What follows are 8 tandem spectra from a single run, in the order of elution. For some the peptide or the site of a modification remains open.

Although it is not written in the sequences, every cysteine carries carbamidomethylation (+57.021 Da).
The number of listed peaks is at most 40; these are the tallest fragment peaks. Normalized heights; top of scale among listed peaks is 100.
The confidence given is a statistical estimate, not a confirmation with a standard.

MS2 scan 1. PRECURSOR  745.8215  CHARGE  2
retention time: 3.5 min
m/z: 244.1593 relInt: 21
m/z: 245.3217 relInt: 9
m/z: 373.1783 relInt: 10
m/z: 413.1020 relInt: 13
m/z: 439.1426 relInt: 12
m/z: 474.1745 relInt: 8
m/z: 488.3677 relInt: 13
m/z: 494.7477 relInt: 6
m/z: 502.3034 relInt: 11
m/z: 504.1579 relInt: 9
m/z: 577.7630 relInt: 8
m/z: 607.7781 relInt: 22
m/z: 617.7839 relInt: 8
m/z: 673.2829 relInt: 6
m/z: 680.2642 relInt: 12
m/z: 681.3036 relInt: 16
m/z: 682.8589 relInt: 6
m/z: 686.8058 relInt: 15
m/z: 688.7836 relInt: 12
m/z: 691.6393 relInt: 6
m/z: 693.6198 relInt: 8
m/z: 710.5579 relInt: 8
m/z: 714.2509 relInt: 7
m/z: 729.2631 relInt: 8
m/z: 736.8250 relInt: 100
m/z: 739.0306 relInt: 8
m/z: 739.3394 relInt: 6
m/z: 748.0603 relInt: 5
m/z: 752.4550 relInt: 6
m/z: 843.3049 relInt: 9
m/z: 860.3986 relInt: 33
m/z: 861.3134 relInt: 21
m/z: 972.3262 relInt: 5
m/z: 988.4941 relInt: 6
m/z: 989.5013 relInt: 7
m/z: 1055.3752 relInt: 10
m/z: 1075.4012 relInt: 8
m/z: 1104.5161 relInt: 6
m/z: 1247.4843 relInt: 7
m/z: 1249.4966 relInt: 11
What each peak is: 860.3986 = y7, 988.4941 = y8 +K, 494.7477 = y8++, 681.3036 = y11++ +EED, 861.3134 = b7, 1247.4843 = b10 +EEK, 607.7781 = y10-H2O++, 729.2631 = b6-NH3, 843.3049 = b7-H2O, 972.3262 = b8-H2O, 736.8250 = parent-H2O++, 989.5013 = y8 isotope
Match: EEEDKDDEEKPK, 0.90
Monoisotopic mass: 1489.6420 Da; Share of listed intensity explained: 48%; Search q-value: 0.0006; Observed mass: 1489.628 Da

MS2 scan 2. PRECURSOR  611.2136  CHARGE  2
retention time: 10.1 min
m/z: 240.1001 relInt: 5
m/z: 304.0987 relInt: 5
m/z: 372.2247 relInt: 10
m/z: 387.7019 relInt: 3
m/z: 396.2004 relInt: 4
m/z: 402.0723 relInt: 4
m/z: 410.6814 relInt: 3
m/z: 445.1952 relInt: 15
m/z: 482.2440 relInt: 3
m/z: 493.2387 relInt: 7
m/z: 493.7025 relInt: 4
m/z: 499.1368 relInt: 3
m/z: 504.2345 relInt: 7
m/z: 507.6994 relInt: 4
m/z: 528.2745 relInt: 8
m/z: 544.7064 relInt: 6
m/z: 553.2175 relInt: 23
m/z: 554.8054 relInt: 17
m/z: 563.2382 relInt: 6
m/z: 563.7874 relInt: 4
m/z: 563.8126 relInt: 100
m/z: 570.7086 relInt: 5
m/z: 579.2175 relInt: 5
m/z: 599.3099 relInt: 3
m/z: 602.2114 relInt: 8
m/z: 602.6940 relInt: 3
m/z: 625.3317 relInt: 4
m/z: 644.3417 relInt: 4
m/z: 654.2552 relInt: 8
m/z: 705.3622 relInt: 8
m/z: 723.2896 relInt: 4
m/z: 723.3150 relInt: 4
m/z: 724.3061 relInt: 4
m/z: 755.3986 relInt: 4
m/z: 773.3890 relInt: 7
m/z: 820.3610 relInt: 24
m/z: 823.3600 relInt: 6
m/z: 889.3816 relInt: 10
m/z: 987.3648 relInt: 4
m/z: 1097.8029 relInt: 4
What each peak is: 372.2247 = y3 +PQK, 723.3150 = y6 +PSS(ph), 820.3610 = y7 +P, 410.6814 = y7++, 987.3648 = y8 +S(ph), 402.0723 = b3 +M(ox)SS(ph), 528.2745 = y5-H3PO4, 625.3317 = y6-H3PO4, 889.3816 = y8-H3PO4, 445.1952 = y8-H3PO4++, 304.0987 = b3-H3PO4, 579.2175 = parent-CH4SO++, 602.2114 = parent-H2O++, 602.6940 = parent-NH3++
Match: M(ox)SS(ph)PPSS(ph)PQK, 0.80; M(ox)SS(ph)PPS(ph)SPQK, 0.15
Source protein: Fibronectin type-III domain-containing protein 3A (FNDC3A, Q9Y2H6); Observed mass: 1220.413 Da

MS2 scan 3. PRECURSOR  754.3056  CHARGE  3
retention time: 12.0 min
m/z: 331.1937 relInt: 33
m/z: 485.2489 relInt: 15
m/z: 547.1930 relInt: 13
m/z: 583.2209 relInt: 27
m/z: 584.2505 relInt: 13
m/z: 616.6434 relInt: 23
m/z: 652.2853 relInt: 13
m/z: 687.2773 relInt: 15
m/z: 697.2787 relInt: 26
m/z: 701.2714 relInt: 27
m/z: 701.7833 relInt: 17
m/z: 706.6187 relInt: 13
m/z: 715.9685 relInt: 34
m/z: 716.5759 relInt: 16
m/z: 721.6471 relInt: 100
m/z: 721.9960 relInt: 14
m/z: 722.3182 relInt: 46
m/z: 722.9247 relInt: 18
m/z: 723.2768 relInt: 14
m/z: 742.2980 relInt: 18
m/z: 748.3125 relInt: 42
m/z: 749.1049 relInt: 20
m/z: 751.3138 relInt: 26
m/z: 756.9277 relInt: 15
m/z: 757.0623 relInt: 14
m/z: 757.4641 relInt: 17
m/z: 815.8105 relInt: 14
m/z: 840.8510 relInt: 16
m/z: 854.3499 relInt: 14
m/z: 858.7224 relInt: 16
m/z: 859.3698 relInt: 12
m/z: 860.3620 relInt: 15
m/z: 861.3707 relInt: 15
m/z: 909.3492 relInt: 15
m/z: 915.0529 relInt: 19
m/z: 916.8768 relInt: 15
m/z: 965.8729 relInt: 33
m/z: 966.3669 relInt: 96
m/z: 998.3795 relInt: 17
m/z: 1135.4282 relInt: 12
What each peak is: 331.1937 = y3 +PSK, 583.2209 = b5, 751.3138 = b7 +PA, 998.3795 = b9 +SC, 1135.4282 = b10 +H, 701.2714 = b12++ +EH, 965.8729 = b17++, 485.2489 = b5-H3PO4, 652.2853 = b12-H3PO4++, 859.3698 = b16-H3PO4++, 916.8768 = b17-H3PO4++, 721.6471 = parent-H3PO4+++, 748.3125 = parent-H2O+++
Match: TASRS(ph)PASCHEHPMADDPSK, 0.70; TAS(ph)RSPASCHEHPMADDPSK, 0.20
Source protein: Oxysterol-binding protein-related protein 10 (OSBPL10, Q9BXB5); Observed mass: 2259.895 Da

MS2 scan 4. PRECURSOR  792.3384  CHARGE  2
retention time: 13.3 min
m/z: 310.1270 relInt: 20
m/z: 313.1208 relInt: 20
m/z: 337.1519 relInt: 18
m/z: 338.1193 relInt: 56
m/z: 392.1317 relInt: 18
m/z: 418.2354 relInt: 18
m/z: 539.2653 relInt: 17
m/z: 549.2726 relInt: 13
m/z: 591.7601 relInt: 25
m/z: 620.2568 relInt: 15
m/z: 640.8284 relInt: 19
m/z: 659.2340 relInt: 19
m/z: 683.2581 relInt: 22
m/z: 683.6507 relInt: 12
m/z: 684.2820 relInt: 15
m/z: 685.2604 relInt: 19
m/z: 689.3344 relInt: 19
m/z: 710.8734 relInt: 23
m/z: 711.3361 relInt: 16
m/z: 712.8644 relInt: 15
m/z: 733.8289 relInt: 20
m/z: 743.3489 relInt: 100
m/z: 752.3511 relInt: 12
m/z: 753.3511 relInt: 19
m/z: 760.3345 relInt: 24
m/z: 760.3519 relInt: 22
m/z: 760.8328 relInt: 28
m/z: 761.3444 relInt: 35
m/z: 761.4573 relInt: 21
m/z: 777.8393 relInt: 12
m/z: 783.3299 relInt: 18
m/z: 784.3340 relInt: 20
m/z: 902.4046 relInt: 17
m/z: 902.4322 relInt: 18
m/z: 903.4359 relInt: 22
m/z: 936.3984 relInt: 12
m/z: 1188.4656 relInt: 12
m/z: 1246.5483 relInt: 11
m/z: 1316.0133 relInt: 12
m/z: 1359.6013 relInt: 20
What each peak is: 418.2354 = y4, 1246.5483 = y11, 338.1193 = b2 +RT(ph), 683.2581 = b5 +PTM(ox), 310.1270 = a2, 743.3489 = parent-H3PO4++, 783.3299 = parent-H2O++
Match: RT(ph)PTM(ox)PQEEAAEK, 0.85
Monoisotopic mass: 1582.6698 Da; Share of listed intensity explained: 29%; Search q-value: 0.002; Source protein: Isoform 2 of Cyclin-dependent kinase 12 (CDK12, Q9NYV4-2); Observed mass: 1582.662 Da

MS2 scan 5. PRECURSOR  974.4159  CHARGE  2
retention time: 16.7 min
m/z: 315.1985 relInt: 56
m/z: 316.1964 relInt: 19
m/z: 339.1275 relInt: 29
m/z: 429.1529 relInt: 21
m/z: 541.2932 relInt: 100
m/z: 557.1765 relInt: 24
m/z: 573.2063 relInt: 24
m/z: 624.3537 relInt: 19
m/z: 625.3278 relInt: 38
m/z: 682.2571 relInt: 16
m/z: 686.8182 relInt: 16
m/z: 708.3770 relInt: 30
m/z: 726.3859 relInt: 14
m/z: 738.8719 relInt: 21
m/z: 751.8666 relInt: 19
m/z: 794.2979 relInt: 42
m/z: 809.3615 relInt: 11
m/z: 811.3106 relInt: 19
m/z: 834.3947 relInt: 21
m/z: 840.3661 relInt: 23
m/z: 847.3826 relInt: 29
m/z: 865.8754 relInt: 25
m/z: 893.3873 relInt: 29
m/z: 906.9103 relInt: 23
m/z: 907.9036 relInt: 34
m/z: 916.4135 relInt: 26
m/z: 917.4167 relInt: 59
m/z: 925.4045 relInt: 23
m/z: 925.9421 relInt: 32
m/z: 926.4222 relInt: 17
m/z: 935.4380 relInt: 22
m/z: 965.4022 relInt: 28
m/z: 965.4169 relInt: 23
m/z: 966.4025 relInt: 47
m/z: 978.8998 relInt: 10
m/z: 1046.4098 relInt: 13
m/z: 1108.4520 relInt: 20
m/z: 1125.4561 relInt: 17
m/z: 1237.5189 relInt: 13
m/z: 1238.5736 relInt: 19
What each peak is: 315.1985 = y3 +PAK, 541.2932 = y5 +PE, 1238.5736 = y11, 865.8754 = y16++, 429.1529 = b4, 573.2063 = b6 +SG, 811.3106 = b8 +HT, 1125.4561 = b11 +QSV, 794.2979 = b8-NH3, 1108.4520 = b11-NH3, 925.4045 = parent-H3PO4++, 965.4169 = parent-H2O++
Match: GCNPSGHTQSVTT(ph)PEPAK, 0.70; GCNPSGHTQS(ph)VTTPEPAK, 0.10; GCNPSGHTQSVT(ph)TPEPAK, 0.10
Source protein: Breast carcinoma-amplified sequence 1 (BCAS1, O75363); Observed mass: 1946.817 Da

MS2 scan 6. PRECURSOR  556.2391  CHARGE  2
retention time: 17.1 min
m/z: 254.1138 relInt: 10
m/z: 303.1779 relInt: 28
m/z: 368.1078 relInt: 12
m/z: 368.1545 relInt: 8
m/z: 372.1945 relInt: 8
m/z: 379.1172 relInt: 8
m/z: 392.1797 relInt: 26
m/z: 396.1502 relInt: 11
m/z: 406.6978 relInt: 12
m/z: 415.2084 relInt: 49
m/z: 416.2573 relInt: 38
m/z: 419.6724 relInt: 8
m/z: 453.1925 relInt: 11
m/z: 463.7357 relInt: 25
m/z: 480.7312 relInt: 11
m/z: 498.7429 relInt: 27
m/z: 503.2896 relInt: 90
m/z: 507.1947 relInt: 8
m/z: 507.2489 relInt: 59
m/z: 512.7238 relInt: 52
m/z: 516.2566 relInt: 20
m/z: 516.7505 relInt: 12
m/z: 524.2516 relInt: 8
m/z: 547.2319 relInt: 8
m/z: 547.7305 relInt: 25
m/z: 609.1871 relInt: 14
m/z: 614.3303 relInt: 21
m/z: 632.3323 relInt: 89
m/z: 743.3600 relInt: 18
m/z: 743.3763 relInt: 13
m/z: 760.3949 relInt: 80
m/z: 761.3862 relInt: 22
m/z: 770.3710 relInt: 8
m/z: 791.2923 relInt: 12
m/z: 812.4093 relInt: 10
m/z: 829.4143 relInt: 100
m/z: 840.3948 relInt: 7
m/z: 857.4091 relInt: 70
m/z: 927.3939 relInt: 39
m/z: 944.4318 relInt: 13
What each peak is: 303.1779 = y3 +GAR, 416.2573 = y4 +I, 503.2896 = y5 +S, 632.3323 = y6 +E, 760.3949 = y7 +Q, 927.3939 = y8 +S(ph), 512.7238 = y9++ +P, 609.1871 = b5, 614.3303 = y6-H2O, 743.3763 = y7-NH3, 372.1945 = y7-NH3++, 829.4143 = y8-H3PO4, 415.2084 = y8-H3PO4++, 463.7357 = y9-H3PO4++, 254.1138 = b3-H3PO4, 791.2923 = b7-H2O, 507.2489 = parent-H3PO4++, 547.2319 = parent-H2O++, 547.7305 = parent-NH3++
Match: SPS(ph)QESIGAR, 0.99
Monoisotopic mass: 1110.4707 Da; Share of listed intensity explained: 70%; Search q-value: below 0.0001; Source protein: Caskin-2 (CASKIN2, Q8WXE0); Observed mass: 1110.464 Da

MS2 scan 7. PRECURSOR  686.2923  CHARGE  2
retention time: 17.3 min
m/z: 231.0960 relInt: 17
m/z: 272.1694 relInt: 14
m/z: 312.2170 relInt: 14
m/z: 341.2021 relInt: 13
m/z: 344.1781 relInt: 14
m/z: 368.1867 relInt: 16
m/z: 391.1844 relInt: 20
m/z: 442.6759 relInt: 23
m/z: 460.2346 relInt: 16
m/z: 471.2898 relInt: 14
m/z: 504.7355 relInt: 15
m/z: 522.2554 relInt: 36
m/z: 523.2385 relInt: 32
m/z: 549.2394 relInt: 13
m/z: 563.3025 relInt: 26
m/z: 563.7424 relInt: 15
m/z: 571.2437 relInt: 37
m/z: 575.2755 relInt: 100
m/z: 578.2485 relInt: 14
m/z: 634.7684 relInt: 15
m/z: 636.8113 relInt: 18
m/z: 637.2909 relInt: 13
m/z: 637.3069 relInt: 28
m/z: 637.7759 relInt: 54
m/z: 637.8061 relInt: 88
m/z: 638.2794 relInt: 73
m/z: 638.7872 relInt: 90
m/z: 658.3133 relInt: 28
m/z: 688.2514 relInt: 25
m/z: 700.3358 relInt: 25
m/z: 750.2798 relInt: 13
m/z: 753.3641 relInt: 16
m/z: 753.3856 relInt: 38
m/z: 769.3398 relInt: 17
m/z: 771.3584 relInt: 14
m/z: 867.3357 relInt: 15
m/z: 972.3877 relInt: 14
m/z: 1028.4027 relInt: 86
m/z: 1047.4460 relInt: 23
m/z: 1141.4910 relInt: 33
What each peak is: 575.2755 = y5, 442.6759 = y7++ +QT(ph), 1028.4027 = y9 +GS, 1141.4910 = y10 +L, 571.2437 = y10++, 231.0960 = b2 +TE, 344.1781 = b3 +L, 658.3133 = y6-H3PO4, 522.2554 = y10-H3PO4++, 637.3069 = parent-H3PO4++
Match: TELGSQT(ph)PESSR, 0.90
Monoisotopic mass: 1370.5715 Da; Share of listed intensity explained: 34%; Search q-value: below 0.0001; Source protein: KAT8 regulatory NSL complex subunit 2 (KANSL2, Q9H9L4); Observed mass: 1370.570 Da

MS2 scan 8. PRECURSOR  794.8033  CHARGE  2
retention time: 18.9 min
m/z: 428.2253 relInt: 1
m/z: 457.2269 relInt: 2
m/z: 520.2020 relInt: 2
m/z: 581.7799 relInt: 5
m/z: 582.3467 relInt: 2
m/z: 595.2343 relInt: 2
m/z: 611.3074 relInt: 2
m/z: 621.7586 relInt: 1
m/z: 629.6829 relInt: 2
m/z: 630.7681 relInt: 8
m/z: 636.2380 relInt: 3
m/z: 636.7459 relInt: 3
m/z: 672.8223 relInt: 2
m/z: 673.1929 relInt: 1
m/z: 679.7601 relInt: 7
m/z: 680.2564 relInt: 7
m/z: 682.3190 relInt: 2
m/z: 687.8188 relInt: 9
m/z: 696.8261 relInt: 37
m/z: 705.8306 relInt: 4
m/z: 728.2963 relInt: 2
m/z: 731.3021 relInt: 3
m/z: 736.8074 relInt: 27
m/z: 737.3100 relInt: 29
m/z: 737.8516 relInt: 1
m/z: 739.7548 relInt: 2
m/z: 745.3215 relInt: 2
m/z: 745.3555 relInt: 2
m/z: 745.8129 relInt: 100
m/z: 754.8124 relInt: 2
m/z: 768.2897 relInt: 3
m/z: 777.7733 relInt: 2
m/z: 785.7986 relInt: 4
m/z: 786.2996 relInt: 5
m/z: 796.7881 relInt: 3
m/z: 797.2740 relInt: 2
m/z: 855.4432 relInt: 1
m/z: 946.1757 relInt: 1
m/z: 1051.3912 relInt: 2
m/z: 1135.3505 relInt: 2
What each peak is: 611.3074 = y4, 1051.3912 = y8, 636.2380 = y10++ +GY, 679.7601 = y11++ +S, 595.2343 = b6, 630.7681 = y11-H3PO4++, 520.2020 = b5-H2O, 745.8129 = parent-H3PO4++, 785.7986 = parent-H2O++, 786.2996 = parent-NH3++, 680.2564 = y11++ isotope
Match: TESGYGS(ph)ESS(ph)LRR, 0.35; TESGYGSES(ph)S(ph)LRR, 0.30; TESGYGS(ph)ES(ph)SLRR, 0.20
Source protein: Ceramide transfer protein (CERT1, Q9Y5P4); Observed mass: 1587.592 Da

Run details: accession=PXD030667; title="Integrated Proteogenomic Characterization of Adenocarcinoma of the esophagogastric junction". The sample derives from Homo sapiens. The protein sample was treated with trypsin for digestion. Run on autoflex.